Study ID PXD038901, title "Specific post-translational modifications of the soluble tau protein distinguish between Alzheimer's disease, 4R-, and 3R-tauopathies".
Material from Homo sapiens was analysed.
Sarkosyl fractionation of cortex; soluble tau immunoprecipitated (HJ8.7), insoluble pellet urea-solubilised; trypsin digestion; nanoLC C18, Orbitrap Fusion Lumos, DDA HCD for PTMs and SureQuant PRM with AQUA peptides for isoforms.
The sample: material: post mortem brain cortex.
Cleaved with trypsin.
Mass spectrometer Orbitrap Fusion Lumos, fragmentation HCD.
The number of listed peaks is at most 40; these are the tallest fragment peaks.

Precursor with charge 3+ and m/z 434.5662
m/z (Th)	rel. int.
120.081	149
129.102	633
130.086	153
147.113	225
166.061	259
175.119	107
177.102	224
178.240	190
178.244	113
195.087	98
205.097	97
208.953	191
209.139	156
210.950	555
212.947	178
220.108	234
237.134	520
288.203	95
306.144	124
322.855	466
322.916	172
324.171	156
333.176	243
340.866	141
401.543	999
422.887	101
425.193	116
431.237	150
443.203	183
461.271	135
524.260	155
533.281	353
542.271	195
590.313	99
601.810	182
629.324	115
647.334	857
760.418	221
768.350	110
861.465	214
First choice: VHGFTLGEKGEK
Conf.: 0.99
Other candidates: -
Modifications: none
Chemical formula: C58H92N16O18
Precursor error: -0.6 ppm
Intensity explained: 69%
Bonds covered: 9 of 11
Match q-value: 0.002
Organism: Homo sapiens
Cleavage: one end was not made by the enzyme
Order not shown by the fragments: G3-F4, G10-E11
Assigned peaks: y1 (147.113), y3 (333.176), y4 (461.271), y5 (590.313), y6 (647.334), y6^2 (324.171), y7 (760.418), y8 (861.465), y8^2 (431.237), y10^2 (533.281), y11^2 (601.810), y11^3 (401.543), b2 (237.134), b5 (542.271), y1-18 (129.102), y1-17 (130.086), y6-18 (629.324), b5-18 (524.260), a2 (209.139), internal GF-28 (177.102), internal HG (195.087), internal GF (205.097), internal GFT (306.144), internal HGFT (443.203), imm(F) (120.081)